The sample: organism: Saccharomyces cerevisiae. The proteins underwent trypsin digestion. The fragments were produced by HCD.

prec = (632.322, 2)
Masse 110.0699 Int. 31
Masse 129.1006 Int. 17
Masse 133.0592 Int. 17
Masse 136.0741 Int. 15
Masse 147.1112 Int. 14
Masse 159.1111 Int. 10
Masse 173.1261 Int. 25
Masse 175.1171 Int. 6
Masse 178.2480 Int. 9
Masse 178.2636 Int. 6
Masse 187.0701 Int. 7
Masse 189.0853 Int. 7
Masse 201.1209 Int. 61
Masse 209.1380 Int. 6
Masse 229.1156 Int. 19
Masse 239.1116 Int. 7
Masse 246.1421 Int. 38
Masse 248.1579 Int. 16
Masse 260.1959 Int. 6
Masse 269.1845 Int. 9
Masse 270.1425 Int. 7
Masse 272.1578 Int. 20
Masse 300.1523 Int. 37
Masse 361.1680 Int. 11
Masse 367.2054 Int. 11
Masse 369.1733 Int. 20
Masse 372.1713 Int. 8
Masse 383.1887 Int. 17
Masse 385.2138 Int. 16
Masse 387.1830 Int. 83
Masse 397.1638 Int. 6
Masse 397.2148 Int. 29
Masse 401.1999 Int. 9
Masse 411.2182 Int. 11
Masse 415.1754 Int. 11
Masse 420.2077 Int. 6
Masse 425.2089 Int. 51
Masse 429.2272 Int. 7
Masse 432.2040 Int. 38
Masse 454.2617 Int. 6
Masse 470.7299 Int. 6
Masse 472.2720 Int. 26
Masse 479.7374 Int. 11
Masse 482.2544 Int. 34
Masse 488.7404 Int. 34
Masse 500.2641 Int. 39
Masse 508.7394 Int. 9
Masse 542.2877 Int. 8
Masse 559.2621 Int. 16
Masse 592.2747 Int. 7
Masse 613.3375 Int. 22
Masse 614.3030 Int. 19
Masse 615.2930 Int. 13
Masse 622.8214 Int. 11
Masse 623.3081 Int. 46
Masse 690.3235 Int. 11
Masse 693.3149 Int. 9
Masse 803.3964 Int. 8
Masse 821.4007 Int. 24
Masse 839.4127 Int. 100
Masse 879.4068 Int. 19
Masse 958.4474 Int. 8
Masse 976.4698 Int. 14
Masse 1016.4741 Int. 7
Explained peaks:
147.1112 y1 +K
248.1579 y2 +T
385.2138 y3 +H
839.4127 y7
420.2077 y7²⁺
976.4698 y8 +H
488.7404 y8²⁺
189.0853 b2 +ST
425.2089 b4 +VH
879.4068 b8
1016.4741 b9 +H
508.7394 b9²⁺
559.2621 b10²⁺ +T
129.1006 y1-H2O
367.2054 y3-H2O
821.4007 y7-H2O
958.4474 y8-H2O
479.7374 y8-H2O²⁺
270.1425 b3-H2O
397.2148 a4
623.3081 p-H2O²⁺
693.3149 PEIDHT internal
110.0699 immonium H
Sequence: STVHPEIDHTK [99%]
Modified residues: none
Elemental formula: C54H86N16O19
Termini: one end was not made by the enzyme
Order not fixed by the main ion series: S1-T2, P5-D8